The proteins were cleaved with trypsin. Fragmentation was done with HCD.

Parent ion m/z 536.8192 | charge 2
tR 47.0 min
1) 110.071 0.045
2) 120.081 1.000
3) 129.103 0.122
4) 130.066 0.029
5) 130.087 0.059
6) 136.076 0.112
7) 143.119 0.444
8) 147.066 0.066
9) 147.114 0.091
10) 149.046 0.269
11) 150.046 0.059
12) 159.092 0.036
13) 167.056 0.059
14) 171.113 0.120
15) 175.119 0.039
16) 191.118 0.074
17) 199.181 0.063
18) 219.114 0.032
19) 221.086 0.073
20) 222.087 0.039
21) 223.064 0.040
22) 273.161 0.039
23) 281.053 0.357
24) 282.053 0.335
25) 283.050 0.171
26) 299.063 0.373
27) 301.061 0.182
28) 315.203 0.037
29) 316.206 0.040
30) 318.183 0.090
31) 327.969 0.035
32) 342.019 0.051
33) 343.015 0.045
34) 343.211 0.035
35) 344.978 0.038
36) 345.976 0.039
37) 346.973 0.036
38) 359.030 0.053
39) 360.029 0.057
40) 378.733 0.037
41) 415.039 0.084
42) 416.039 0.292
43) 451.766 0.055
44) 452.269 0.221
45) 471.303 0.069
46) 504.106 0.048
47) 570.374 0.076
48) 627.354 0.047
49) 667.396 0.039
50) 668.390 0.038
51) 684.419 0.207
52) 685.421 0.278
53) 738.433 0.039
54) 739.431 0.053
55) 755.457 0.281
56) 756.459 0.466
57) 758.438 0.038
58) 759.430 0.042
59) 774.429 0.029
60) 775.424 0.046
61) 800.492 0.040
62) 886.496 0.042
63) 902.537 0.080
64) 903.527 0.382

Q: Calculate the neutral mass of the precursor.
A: Result 1071.624 Da; calc: (m/z − 1.00728) × 2.

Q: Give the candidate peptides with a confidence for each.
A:
#1 GLFANVRPAK, 0.99

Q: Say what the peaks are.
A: 147.114 [y1 +K]; 315.203 [y3 +PA]; 471.303 [y4 +R]; 570.374 [y5 +V]; 684.419 [y6 +N]; 755.457 [y7 +A]; 902.537 [y8 +F]; 451.766 [y8^2]; 171.113 [b2 +GL]; 318.183 [b3 +F]; 758.438 [b7]; 129.103 [y1-18]; 130.087 [y1-17]; 667.396 [y6-17]; 738.433 [y7-17]; 143.119 [a2]; 120.081 [Imm-F]

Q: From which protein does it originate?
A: Isocitrate dehydrogenase [NAD] subunit 2, mitochondrial (IDH2, P28241), residues 123 to 132.

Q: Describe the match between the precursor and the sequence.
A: The mass error is +4.6 ppm, as the calculated m/z is 536.8167.